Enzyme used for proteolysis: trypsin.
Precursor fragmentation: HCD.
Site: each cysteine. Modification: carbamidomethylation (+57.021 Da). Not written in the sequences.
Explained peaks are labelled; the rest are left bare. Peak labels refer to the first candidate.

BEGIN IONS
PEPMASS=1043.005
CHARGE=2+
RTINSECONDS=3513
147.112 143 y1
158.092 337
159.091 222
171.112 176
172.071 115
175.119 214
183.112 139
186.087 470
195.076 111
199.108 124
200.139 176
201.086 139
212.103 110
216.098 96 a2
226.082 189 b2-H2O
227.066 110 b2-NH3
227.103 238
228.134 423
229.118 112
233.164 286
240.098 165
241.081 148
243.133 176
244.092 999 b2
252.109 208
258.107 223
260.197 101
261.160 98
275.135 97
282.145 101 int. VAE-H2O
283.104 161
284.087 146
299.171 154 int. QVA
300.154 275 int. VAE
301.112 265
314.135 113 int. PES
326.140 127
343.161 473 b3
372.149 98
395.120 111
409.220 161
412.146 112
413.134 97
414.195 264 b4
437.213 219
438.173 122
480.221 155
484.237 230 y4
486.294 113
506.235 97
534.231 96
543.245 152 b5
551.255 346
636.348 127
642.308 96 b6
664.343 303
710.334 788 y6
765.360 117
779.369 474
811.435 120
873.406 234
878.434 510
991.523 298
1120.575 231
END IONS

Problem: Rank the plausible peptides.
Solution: DQVAEVAVESLAYPESSYK
Probability correct: 0.99